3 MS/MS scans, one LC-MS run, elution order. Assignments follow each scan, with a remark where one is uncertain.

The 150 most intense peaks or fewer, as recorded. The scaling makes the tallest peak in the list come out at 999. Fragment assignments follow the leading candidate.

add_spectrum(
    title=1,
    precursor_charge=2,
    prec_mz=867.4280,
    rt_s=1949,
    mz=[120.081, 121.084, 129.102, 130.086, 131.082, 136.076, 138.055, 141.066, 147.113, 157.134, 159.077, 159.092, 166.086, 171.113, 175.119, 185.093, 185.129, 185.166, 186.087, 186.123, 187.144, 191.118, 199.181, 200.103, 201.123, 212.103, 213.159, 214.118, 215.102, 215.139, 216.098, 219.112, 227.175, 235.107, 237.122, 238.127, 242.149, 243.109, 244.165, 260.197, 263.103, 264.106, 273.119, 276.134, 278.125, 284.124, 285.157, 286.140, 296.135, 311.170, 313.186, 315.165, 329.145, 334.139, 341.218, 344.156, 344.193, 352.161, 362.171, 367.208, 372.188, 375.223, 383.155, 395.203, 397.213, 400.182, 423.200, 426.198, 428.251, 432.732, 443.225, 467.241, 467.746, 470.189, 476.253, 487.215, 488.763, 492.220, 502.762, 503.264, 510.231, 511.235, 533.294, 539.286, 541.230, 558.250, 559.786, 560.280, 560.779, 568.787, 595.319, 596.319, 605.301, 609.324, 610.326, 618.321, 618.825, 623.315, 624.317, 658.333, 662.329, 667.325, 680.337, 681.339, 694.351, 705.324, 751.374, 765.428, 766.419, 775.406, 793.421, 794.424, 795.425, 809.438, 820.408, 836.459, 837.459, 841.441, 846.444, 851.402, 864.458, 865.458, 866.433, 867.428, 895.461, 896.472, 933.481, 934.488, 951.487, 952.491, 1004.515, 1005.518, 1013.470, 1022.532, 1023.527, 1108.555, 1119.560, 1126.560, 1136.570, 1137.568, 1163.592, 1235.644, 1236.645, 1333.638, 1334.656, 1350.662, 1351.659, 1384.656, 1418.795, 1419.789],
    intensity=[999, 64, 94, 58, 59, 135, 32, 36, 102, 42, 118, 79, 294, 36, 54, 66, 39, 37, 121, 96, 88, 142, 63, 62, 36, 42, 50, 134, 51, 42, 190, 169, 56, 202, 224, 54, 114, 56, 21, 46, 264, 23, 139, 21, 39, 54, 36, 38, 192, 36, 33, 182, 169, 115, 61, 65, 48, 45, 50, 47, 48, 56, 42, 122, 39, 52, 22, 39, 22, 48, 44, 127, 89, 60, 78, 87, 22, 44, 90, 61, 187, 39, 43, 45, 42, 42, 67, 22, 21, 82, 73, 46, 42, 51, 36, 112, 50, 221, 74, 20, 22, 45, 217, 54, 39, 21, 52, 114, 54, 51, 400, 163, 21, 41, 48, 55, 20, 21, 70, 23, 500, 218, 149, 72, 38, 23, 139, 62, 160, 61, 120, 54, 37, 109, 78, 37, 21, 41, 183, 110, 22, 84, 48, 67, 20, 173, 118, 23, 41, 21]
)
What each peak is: Imm-F = 120.081, Imm-F 13C = 121.084, a2 = 131.082, b2-18 = 141.066, int LA-28 = 157.134, b2 = 159.077, y1 = 166.086, int LG = 171.113, int LA = 185.129, int AN = 186.087, int NV-28 = 186.123, int NV = 214.118, int VD = 215.102, y2-18 = 219.112, int DF-28 = 235.107, y2 = 237.122, y2 13C = 238.127, int GLA = 242.149, int DF = 263.103, int DF 13C = 264.106, int SAN = 273.119, b3-18 = 278.125, int ANV = 285.157, int DLG = 286.140, b3 = 296.135, int NVD = 329.145, int DFA = 334.139, int ASAN = 344.156, int HVD = 352.161, int VDF = 362.171, a4 = 367.208, int SANV = 372.188, b4 = 395.203, b8^2 = 397.213, int ANVD = 400.182, b9^2 = 432.732, b10-18^2 = 467.241, b10-18^2 13C = 467.746, b10^2 = 476.253, b5-18 = 492.220, b11-18^2 = 502.762, b11-18^2 13C = 503.264, b5 = 510.231, b5 13C = 511.235, b12-18^2 = 559.786, b12-17^2 = 560.280, b12-17^2 13C = 560.779, b12^2 = 568.787, a6 = 595.319, a6 13C = 596.319, b6-18 = 605.301, b13-18^2 = 609.324, b13^2 = 618.321, b13^2 13C = 618.825, b6 = 623.315, b6 13C = 624.317, b7-18 = 662.329, b14-17^2 = 667.325, b7 = 680.337, b7 13C = 681.339, a8 = 765.428, b8-18 = 775.406, b8 = 793.421, b8 13C = 794.424, b8 13C2 = 795.425, a9 = 836.459, a9 13C = 837.459, b9-18 = 846.444, b9 = 864.458, b9 13C = 865.458, p^2 = 867.428, b10-18 = 933.481, b10-18 13C = 934.488, b10 = 951.487, b10 13C = 952.491, b11-18 = 1004.515, b11-18 13C = 1005.518, b11 = 1022.532, b11 13C = 1023.527, b12 = 1136.570, b12 13C = 1137.568, b13 = 1235.644, b13 13C = 1236.645, b14-17 = 1333.638, b14 = 1350.662, b14 13C = 1351.659
Match: GTHVDLGLASANVDFAF
Certainty: almost certain, 99%

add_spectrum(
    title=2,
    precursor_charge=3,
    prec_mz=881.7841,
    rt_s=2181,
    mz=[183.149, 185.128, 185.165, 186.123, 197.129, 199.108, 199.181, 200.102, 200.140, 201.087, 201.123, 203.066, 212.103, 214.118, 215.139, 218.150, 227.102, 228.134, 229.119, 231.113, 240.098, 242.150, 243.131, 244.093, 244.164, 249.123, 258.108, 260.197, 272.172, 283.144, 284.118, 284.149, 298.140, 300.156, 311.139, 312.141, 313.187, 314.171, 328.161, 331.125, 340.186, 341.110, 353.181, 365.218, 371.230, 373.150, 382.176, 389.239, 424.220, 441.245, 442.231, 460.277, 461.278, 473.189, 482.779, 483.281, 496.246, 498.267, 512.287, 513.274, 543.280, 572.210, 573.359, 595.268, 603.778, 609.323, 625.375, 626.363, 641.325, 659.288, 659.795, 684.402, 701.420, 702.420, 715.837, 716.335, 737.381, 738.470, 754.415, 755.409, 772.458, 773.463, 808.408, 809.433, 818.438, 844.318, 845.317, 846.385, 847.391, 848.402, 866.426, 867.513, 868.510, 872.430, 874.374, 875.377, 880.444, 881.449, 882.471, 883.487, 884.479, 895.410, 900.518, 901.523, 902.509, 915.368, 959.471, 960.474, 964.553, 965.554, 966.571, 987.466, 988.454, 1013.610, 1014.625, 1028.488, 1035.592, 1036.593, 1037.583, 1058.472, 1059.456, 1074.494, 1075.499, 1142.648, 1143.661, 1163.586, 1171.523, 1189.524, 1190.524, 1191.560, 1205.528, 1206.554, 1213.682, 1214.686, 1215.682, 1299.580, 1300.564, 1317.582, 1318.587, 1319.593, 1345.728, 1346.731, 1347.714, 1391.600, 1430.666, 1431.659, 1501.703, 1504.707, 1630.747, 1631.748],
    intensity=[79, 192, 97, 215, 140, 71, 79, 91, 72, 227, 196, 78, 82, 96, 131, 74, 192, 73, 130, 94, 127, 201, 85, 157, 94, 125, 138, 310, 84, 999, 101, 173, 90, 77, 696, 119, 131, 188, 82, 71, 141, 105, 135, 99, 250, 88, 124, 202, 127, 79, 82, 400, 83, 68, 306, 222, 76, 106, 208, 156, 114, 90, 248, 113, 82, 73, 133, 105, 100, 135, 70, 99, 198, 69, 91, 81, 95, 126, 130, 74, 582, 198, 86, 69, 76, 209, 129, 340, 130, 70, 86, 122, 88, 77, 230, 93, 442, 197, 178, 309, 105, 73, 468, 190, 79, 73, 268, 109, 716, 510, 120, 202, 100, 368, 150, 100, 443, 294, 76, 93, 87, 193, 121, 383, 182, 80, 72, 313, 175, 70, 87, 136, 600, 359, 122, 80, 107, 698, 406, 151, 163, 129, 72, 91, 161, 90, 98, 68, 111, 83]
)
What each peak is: y2 = 260.197, int LEG = 300.156, int QIA = 313.187, int IAE = 314.171, int QAQ = 328.161, b3 = 371.230, y3 = 389.239, int LQAQ = 441.245, int QIAE = 442.231, y4 = 460.277, y4 13C = 461.278, b5 = 543.280, y5 = 573.359, b11^2 = 595.268, y6 = 701.420, y6 13C = 702.420, b13^2 = 715.837, b13^2 13C = 716.335, y7 = 772.458, y7 13C = 773.463, b8 = 846.385, b8 13C = 847.391, b8 13C2 = 848.402, y8-17 = 883.487, y8 = 900.518, y8 13C = 901.523, b9 = 959.471, b9 13C = 960.474, y9 = 1013.610, b10 = 1074.494, b10 13C = 1075.499, y10 = 1142.648, b11-18 = 1171.523, b11 = 1189.524, b11 13C = 1190.524, y11 = 1213.682, y11 13C = 1214.686, y11 13C2 = 1215.682, b12-18 = 1299.580, b12-17 = 1300.564, b12 = 1317.582, b12 13C = 1318.587, b12 13C2 = 1319.593, b13 = 1430.666, b13 13C = 1431.659, b14 = 1501.703, b15 = 1630.747, b15 13C = 1631.748
Match: KLEGDSTDLS[Formyl]DQIAELQAQIAELK
Certainty: about even, 55%
Not ruled out: KLEGDS[Formyl]TDLSDQIAELQAQIAELK [less likely, 20%]; KLEGDST[Formyl]DLSDQIAELQAQIAELK [less likely, 10%]; another sequence or form [less likely, 15%]
Same sequence; the site is what is uncertain.

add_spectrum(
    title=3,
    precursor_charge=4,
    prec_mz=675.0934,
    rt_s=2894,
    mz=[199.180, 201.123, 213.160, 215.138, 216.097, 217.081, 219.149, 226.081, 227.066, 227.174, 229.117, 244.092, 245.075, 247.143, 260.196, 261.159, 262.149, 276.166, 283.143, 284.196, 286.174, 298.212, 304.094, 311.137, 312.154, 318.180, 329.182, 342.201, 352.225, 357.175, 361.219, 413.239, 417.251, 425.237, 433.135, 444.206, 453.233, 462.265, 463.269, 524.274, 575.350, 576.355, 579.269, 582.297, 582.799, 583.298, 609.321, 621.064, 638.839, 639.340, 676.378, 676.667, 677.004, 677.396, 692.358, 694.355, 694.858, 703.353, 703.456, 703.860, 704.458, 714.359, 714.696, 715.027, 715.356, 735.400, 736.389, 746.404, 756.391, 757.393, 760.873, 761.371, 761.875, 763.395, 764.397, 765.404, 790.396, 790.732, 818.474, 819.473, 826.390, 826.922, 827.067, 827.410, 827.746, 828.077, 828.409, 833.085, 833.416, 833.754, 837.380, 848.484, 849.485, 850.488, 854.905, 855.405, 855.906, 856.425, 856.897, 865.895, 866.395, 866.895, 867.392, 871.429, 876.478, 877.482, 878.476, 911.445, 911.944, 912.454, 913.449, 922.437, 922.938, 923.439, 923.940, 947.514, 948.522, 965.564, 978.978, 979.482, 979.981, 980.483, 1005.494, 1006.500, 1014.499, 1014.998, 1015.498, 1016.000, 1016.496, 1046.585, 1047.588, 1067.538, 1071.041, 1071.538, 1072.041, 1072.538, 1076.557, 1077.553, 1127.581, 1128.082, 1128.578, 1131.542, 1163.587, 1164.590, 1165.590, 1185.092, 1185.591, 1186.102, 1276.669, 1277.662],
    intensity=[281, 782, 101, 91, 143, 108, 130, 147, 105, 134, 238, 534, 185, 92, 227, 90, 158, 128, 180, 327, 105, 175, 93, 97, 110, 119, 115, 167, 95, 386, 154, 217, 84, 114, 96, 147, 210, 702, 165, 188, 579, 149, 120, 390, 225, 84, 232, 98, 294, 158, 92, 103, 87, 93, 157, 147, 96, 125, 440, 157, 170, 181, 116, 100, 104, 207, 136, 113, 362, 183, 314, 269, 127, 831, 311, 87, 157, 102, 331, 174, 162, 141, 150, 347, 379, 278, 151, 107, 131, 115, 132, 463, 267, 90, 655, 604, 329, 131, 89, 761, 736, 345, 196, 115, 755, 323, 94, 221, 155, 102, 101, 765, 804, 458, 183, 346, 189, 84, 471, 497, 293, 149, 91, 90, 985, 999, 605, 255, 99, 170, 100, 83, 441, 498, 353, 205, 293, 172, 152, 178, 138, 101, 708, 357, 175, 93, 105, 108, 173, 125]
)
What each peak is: no ion series assigned
Match: unknown

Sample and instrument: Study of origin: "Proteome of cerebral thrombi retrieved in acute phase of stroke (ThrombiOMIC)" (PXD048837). The biological source of the sample is Homo sapiens. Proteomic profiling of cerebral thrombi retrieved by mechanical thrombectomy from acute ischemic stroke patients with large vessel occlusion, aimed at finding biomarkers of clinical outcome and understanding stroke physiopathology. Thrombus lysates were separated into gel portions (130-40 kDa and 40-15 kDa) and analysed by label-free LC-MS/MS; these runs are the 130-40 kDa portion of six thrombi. The sample: material: cerebral thrombus; clinical group: acute ischemic stroke with large vessel occlusion; treatment: mechanical thrombectomy; extract: gel portion 130-40 kDa, in-gel tryptic digest. Digested with trypsin. Instrument: Q Exactive; fragmentation: HCD.